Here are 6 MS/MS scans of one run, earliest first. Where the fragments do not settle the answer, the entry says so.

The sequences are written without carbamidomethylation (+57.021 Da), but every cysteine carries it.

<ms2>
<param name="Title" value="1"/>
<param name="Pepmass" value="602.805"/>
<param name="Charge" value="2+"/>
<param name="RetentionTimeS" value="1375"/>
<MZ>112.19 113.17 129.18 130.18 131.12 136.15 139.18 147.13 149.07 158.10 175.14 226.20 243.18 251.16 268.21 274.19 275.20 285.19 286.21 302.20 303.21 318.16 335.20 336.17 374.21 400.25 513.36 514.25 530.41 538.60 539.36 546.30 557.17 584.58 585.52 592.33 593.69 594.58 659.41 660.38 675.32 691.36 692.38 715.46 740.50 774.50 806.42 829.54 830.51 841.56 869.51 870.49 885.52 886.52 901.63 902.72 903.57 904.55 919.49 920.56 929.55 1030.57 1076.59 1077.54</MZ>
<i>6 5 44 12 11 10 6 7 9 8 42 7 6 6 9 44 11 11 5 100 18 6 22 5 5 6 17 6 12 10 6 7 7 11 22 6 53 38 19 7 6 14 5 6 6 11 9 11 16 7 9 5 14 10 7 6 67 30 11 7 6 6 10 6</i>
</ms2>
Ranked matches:
- QRIDVQECR isolated at M+1 (confidence 0.99)
Calculated mass: 1202.5826 Da
From protein: Paraflagellar rod protein (Tb03.5L5.480, Q580U4)
Residues: 873-881
Ion assignments:
158.10 y1-NH3+
175.14 y1+
268.21 b2-NH3+
285.19 b2+
318.16 y2-NH3+
335.20 y2+
513.36 b4+
514.25 b4+ 13C
538.60 y8++
592.33 y4+
593.69 prec-H2O++
691.36 y5+
692.38 y5+ 13C
740.50 b6+
806.42 y6+
841.56 a7+
869.51 b7+
870.49 b7+ 13C
919.49 y7+
920.56 y7+ 13C

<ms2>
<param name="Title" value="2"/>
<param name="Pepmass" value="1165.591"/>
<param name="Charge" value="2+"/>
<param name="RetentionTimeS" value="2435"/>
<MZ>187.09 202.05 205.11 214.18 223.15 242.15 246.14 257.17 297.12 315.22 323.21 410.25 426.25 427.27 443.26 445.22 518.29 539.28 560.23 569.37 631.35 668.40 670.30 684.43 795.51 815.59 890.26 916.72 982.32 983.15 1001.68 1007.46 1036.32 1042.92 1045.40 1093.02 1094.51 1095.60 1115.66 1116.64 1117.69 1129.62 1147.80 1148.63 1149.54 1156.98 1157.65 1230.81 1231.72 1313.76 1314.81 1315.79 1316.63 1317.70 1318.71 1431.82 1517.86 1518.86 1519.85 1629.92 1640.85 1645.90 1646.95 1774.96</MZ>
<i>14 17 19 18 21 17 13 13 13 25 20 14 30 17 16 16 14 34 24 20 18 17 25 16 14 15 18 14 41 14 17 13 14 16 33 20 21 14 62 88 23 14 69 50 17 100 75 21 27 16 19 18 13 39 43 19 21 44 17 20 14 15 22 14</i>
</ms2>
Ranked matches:
- QISNLQQSISDAEQ(deam)RGENALK (confidence 0.95)
Calculated mass: 2329.1510 Da
From protein: Keratin, type II cytoskeletal 1 (KRT1, P04264)
Residues: 418-438
Ion assignments:
214.18 a2+
242.15 b2+
426.25 b4-NH3+
443.26 b4+
445.22 y4+
539.28 b5-NH3+
631.35 y6+
684.43 b6+
795.51 b7-NH3+
916.72 y8+
1001.68 y18++
1036.32 b19++ or y19-H2O++
1045.40 y19++
1116.64 y10+
1117.69 y10+ 13C
1156.98 prec-H2O++
1231.72 y11+
1318.71 y12+
1431.82 y13+
1518.86 y14+
1519.85 y14+ 13C
1629.92 y15-NH3+
1646.95 y15+
1774.96 y16+

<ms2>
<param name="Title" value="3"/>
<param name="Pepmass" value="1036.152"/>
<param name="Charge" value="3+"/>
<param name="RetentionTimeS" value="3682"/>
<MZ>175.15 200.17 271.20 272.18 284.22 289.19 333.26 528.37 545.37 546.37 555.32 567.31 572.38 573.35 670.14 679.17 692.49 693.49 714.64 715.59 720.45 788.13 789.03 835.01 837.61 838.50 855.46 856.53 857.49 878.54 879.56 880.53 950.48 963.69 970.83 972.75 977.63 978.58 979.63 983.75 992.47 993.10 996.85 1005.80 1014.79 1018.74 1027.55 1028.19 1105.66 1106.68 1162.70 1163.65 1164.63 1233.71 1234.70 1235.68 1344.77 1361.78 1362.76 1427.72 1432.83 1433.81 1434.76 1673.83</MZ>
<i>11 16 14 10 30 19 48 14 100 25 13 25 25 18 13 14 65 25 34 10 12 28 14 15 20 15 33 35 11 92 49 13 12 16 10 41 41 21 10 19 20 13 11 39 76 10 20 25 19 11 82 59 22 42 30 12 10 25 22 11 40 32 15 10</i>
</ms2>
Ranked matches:
- CKPADPADPTSSEAFVAQAGQVWFPDSAR isolated at M+1 (confidence 0.75)
- CKPADPADPTSSEAFVAQ(deam)AGQVWFPDSAR (confidence 0.05)
Either deamidation, or the instrument picked a heavier isotope.
From protein: Acetyl-CoA carboxylase, putative (Tb08.10K10.720, Q57YR7)
Residues: 1848-1876
Ion assignments (first sequence):
175.15 y1+
271.20 b2-H2O+
289.19 b2+
333.26 y3+
528.37 y5-NH3+
545.37 y5+
546.37 y5+ 13C
555.32 b5-NH3+
572.38 b5+
679.17 b13++
692.49 y6+
693.49 y6+ 13C
714.64 b14++
788.13 b15++
837.61 b16++
855.46 b8+
878.54 y7+
879.56 y7+ 13C
963.69 b19-H2O++
972.75 b19++
977.63 y8+
978.58 y8+ 13C
983.75 y18++
1105.66 y9+
1106.68 y9+ 13C
1162.70 y10+
1163.65 y10+ 13C
1233.71 y11+
1234.70 y11+ 13C
1344.77 y12-NH3+
1361.78 y12+
1362.76 y12+ 13C
1427.72 b14+
1432.83 y13+
1433.81 y13+ 13C
1673.83 b16+

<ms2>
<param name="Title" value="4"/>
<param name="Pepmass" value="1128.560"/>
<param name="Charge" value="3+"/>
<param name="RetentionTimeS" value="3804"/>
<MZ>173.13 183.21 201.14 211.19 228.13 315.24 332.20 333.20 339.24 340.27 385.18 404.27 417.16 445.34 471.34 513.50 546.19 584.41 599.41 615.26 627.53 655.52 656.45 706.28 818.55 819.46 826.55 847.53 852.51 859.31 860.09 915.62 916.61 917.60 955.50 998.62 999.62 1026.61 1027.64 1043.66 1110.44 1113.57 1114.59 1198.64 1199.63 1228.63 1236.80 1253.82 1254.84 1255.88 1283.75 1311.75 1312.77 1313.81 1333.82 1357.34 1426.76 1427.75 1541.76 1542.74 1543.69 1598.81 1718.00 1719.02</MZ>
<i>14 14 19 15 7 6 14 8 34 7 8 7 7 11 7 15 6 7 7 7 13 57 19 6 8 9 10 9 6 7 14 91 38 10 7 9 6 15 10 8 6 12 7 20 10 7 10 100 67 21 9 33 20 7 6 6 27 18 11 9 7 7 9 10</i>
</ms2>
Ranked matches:
- SLLPSRGDEGDAIDDGEECIPLQPYPLLNAK isolated at M+1 (confidence 0.90)
Calculated mass: 3381.6399 Da
From protein: Acetyl-CoA carboxylase, putative (Tb08.10K10.720, Q57YR7)
Residues: 1393-1423
Ion assignments:
173.13 a2+
183.21 b2-H2O+
201.14 b2+
315.24 y3-NH3+
332.20 y3+
445.34 y4+
627.53 y11++
655.52 y6+
818.55 y7+
826.55 b8+
915.62 y8+
916.61 y8+ 13C
955.50 b9+
1026.61 y9-NH3+
1027.64 y9-NH3+ 13C
1043.66 y9+
1198.64 b12+
1199.63 b12+ 13C
1236.80 y11-NH3+
1253.82 y11+
1254.84 y11+ 13C
1311.75 b13+
1312.77 b13+ 13C
1426.76 b14+
1427.75 b14+ 13C
1541.76 b15+
1542.74 b15+ 13C
1598.81 b16+

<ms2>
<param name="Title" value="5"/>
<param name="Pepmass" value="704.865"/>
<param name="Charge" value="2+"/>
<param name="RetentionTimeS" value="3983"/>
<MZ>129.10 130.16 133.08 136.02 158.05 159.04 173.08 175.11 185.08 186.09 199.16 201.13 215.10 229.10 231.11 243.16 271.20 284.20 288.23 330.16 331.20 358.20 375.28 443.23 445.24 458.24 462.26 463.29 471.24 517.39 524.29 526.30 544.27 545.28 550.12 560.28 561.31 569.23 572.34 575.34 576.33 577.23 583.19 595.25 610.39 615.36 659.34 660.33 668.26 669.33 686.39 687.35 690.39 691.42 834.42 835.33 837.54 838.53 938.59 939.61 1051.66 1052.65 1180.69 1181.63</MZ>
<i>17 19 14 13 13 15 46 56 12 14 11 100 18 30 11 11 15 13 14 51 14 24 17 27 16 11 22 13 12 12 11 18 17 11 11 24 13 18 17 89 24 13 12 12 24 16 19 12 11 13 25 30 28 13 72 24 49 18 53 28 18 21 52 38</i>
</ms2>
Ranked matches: unidentified

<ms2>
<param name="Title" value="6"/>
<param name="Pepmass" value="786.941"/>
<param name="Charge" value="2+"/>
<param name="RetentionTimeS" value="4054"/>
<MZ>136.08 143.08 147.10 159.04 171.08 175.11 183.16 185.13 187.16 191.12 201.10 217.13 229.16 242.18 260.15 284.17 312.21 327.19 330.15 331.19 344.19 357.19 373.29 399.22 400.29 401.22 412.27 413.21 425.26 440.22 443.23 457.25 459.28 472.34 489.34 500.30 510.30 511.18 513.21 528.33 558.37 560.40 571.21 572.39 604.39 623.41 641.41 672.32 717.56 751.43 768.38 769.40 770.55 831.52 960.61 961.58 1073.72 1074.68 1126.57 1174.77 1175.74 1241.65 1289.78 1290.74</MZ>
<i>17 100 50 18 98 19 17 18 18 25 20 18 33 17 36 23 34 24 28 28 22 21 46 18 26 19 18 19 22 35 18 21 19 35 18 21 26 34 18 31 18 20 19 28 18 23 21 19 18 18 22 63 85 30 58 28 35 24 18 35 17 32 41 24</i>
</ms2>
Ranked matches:
- AVLN(deam)TLENNMVLLK (confidence 0.99)
Calculated mass: 1571.8593 Da
From protein: Acetyl-CoA carboxylase, putative (Tb08.10K10.720, Q57YR7)
Residues: 894-907
Ion assignments:
143.08 a2+
147.10 y1+
171.08 b2+
242.18 y2-H2O+
260.15 y2+
284.17 b3+
373.29 y3+
399.22 b4+
472.34 y4+
500.30 b5+
717.56 y6+
751.43 y13++
831.52 y7+
960.61 y8+
961.58 y8+ 13C
1073.72 y9+
1074.68 y9+ 13C
1174.77 y10+
1175.74 y10+ 13C
1289.78 y11+
1290.74 y11+ 13C

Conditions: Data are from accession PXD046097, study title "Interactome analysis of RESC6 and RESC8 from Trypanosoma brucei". The sample analysed here came from Trypanosoma brucei. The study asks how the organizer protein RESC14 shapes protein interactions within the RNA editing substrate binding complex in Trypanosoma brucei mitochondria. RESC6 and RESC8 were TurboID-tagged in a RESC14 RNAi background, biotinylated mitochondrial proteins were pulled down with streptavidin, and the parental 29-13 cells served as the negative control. Sample conditions: strain: procyclic form 29-13; material: mitochondrial extract; extract: streptavidin pulldown of biotinylated proteins; genotype: parental (no TurboID). The proteins were cleaved with trypsin. Acquired on Orbitrap Fusion Lumos with HCD. Expect fragment mass errors of up to 0.5 m/z.